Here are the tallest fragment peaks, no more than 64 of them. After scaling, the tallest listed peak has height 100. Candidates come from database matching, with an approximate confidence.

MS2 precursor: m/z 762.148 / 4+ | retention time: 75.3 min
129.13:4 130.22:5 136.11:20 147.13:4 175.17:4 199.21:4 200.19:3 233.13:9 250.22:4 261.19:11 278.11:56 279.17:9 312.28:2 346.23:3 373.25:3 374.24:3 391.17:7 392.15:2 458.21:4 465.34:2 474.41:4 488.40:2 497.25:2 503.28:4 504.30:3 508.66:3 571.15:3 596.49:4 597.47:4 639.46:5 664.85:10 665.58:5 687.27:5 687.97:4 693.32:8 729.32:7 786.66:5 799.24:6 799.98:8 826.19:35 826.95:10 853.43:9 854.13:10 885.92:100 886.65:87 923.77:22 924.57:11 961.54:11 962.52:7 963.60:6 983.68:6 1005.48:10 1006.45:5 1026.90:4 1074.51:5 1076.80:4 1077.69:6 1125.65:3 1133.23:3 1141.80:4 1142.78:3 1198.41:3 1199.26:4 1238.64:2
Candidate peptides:
  YNIPYIETSAKDPPLNVDKTFHDLVR (99%)
Chemical formula: C139H213N35O42
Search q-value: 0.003
Source protein: Ras-related protein M-Ras (Mras, O08989)
Location: 148-173
Interpreted peaks: 885.92 (y23^3); 278.11 (b2); 826.19 (y14^2); 923.77 (y24^3); 136.11 (Imm-Y); 261.19 (b2-NH3); 961.54 (y25^3); 853.43 (y22^3); 391.17 (b3); 639.46 (y5); 175.17 (y1); 250.22 (a2); 1141.80 (y20^2); 374.24 (b3-NH3); 1198.41 (y21^2); 373.25 (b3-H2O); 392.15 (b3 iso1); 488.40 (b4)

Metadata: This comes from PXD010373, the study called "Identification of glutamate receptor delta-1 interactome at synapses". Biological source: Mus musculus. Sample details: strain: Swiss; material: brain synaptic membrane fraction; time: postnatal day 15; extract: immunoprecipitation, on-bead tryptic digest. Digest: trypsin. Measured on Orbitrap Fusion Lumos (HCD). Fragments were measured at unit resolution, so match them within 0.5 m/z.